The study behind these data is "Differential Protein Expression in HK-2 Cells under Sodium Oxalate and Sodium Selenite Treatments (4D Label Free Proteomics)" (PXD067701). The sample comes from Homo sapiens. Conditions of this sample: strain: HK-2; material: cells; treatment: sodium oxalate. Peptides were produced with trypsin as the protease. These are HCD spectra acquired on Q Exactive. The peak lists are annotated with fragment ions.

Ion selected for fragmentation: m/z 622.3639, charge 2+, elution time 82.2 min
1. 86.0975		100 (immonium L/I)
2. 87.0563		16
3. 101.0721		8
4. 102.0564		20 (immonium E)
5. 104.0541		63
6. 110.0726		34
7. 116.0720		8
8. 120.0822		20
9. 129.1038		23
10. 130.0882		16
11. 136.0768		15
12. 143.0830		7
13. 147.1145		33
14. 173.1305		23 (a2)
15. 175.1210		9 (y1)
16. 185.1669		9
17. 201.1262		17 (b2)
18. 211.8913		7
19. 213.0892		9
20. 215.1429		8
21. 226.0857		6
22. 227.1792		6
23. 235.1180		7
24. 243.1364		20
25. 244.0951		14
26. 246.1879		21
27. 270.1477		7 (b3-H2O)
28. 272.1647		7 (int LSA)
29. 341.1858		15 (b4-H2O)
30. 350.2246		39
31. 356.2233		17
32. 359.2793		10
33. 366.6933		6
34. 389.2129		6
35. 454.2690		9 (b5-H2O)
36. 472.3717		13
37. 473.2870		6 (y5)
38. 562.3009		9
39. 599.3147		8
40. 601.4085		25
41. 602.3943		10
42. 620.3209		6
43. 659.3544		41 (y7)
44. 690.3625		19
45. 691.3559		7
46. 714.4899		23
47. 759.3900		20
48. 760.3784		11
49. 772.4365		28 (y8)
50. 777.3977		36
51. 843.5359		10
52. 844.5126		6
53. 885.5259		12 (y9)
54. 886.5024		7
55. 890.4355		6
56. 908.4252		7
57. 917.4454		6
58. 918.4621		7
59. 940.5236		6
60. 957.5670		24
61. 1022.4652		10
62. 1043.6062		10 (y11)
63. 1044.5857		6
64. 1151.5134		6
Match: SLSALIGEAVGAR, 99%
Mods: none
Monoisotopic mass: 1242.6932 Da
Matched intensity: 30%
Bond coverage: 6 of 12
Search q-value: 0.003
Species: Homo sapiens
Measured neutral mass: 1242.713 Da
Residues the ladder does not order: S1-L2, S3-A4, G7-E8, A9-A12